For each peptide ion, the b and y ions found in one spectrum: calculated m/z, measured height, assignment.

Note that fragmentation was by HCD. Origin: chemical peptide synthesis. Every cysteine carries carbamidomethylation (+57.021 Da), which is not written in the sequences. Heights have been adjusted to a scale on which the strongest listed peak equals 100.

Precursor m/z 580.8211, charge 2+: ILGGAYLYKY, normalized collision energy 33
{934.467, 100} [y_8] {310.176, 36} [y_2] {1047.551, 32} [y_9] {227.175, 31} [b_2] {473.239, 29} [y_3]
{586.324, 13} [y_4] {575.319, 11} [b_6] {182.081, 10} [y_1] {749.387, 10} [y_5] {877.445, 9} [y_7]
{820.424, 4} [y_6] {284.197, 3} [b_3] {524.279, 2} [y_9^2] {412.255, 1} [b_5]

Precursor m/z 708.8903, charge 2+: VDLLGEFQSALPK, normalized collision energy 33
{976.510, 100} [y_9] {328.187, 84} [b_3] {244.166, 64} [y_2] {215.103, 42} [b_2] {1089.594, 26} [y_10]
{790.446, 23} [y_7] {357.250, 15} [y_3] {515.319, 13} [y_5] {919.488, 12} [y_8] {643.377, 10} [y_6]
{147.113, 7} [y_1] {428.287, 6} [y_4] {1202.678, 5} [y_11] {1317.705, 4} [y_12] {441.271, 3} [b_4]
{627.335, 3} [b_6] {902.462, 2} [b_8] {498.292, 1} [b_5] {774.403, 1} [b_7]

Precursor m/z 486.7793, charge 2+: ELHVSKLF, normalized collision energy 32
{166.086, 100} [y_1] {365.716, 68} [y_6^2] {243.134, 51} [b_2] {380.193, 50} [b_3] {694.388, 26} [b_6]
{279.170, 25} [y_2] {422.258, 22} [y_7^2] {479.261, 19} [b_4] {593.366, 18} [y_5] {404.240, 16} [b_7^2]
{494.297, 12} [y_4] {807.472, 12} [b_7]

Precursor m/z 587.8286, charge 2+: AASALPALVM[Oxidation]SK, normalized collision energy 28
{761.423, 100} [y_7] {301.151, 31} [b_4] {414.235, 25} [b_5] {381.215, 20} [y_7^2] {230.114, 9} [b_3]
{143.081, 7} [b_2] {874.507, 7} [y_8] {437.757, 5} [y_8^2] {480.249, 4} [y_4] {1032.576, 4} [y_10]
{593.333, 2} [y_5] {664.370, 2} [y_6] {945.544, 2} [y_9]

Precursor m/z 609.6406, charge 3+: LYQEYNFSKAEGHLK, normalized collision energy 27
{775.884, 100} [y_13^2] {711.854, 42} [y_12^2] {857.415, 34} [y_14^2] {277.155, 22} [b_2] {647.333, 20} [y_11^2]
{565.801, 6} [y_10^2] {654.357, 6} [y_6] {405.213, 5} [b_3] {454.277, 4} [y_4] {869.484, 4} [y_8]
{260.197, 3} [y_2] {508.780, 3} [y_9^2] {840.904, 3} [b_14^2] {147.113, 2} [y_1] {435.246, 2} [y_8^2]
{534.256, 2} [b_4] {583.320, 2} [y_5] {782.452, 2} [y_7] {784.362, 2} [b_13^2] {1016.552, 2} [y_9]
{1130.595, 2} [y_10] {1293.659, 2} [y_11] {397.256, 1} [y_3]

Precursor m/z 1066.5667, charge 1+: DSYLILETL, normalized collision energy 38
{366.130, 100} [b_3] {479.214, 44} [b_4] {203.066, 10} [b_2] {233.150, 8} [y_2] {132.102, 5} [y_1]
{592.298, 5} [b_5]